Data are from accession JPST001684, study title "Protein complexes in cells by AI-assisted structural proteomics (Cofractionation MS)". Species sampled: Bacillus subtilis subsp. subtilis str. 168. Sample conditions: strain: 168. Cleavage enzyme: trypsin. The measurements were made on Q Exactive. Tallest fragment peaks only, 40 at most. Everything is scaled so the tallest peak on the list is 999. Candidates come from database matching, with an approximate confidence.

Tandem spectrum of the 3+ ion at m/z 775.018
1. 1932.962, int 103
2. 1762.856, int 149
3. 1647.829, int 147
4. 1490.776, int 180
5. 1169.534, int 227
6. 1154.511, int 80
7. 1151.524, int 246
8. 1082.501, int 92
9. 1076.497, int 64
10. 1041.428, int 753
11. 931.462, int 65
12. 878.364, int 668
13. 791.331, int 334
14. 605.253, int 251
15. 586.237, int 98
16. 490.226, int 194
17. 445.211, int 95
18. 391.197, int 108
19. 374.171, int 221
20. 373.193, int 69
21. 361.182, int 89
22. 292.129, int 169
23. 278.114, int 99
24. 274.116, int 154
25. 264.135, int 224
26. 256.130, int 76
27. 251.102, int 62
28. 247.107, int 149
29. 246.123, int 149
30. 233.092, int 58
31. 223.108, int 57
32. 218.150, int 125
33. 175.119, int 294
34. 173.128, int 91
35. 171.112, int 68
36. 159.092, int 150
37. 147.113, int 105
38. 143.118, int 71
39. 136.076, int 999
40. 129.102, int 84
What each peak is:
136.076 → imm Y
159.092 → imm W
175.119 → y1
223.108 → int. YS-CO
233.092 → int. YS-H2O
246.123 → int. SW-CO
251.102 → int. YS
274.116 → int. SW
278.114 → b2
361.182 → y3
490.226 → y4
586.237 → b6
605.253 → y5
791.331 → y6
878.364 → y7
1041.428 → y8
1082.501 → b12
1151.524 → b13-H2O
1154.511 → y9
1169.534 → b13
Leading candidate: YNGGGHPLASGASIYSWDEADR
Probability correct: 0.99
PTMs: none | Elemental formula: C101H143N29O35 | Monoisotopic mass: 2322.0301 Da | Matched intensity: 68% | Backbone bonds with an ion: 11 of 21 | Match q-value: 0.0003 | Protein: Bifunctional oligoribonuclease and PAP phosphatase NrnA (nrnA, O34600) | Organism: Bacillus subtilis | Measured neutral mass: 2322.032 Da | Residues the ladder does not order: Y1-N2, G3-H6, P7-A12, A20-D21